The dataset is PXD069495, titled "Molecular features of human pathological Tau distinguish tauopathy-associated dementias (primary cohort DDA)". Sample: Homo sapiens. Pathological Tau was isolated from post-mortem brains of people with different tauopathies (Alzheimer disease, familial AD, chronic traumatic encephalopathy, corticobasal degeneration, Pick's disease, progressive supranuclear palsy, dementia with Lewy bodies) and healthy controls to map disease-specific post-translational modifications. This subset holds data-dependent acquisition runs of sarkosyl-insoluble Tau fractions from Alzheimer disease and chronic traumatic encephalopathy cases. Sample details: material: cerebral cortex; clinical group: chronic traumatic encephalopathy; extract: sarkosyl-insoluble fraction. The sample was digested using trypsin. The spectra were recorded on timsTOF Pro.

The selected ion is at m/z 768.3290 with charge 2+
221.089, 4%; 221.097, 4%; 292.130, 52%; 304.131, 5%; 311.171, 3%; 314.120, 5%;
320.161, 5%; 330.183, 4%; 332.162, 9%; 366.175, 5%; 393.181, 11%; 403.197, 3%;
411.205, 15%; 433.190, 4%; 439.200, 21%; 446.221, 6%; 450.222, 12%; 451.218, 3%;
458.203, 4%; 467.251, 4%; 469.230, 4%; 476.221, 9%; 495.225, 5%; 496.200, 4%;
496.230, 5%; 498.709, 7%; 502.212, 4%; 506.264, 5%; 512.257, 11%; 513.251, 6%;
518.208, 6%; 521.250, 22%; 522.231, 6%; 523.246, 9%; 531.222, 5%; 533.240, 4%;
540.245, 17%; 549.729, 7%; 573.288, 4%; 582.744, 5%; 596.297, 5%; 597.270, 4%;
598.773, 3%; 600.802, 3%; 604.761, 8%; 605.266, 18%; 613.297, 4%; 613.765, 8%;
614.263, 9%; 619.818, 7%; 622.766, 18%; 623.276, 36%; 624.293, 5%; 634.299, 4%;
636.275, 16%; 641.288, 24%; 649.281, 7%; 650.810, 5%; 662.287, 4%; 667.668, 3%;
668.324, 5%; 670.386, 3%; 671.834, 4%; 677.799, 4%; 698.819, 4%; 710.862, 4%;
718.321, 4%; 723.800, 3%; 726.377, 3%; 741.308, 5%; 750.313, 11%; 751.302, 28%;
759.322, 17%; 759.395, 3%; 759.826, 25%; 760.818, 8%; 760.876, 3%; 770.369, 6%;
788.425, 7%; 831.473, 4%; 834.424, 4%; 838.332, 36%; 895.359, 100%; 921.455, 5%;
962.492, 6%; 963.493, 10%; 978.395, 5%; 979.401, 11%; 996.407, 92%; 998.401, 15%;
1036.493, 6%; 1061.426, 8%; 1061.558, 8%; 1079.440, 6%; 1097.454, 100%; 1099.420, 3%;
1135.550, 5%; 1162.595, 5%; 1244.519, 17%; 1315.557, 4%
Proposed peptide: GYAFTTGSDDATC[+71.0371]R - 0.99
Theoretical neutral mass: 1534.6358 Da | Precursor mass error: +5.0 ppm | Matched intensity: 63% | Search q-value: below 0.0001 | Protein: Guanine nucleotide-binding protein G(I)/G(S)/G(T) subunit beta-2 (GNB2, P62879) | Position in protein: 238-251
Annotation:
221.089: b2
292.130: b3
320.161: int AFT
411.205: a4
433.190: y3-NH3
439.200: b4
498.709: y9++
521.250: y4
522.231: b5-H2O
540.245: b5
613.297: a6
613.765: y11-H2O++
614.263: y11-H2O++ isotope
622.766: y11++
623.276: b6-H2O
636.275: y5
641.288: b6
649.281: y12-H2O++
751.302: y6
759.322: p-H2O++
759.826: p-NH3++
838.332: y7
895.359: y8
978.395: y9-H2O
996.407: y9
1079.440: y10-H2O
1097.454: y10
1244.519: y11
1315.557: y12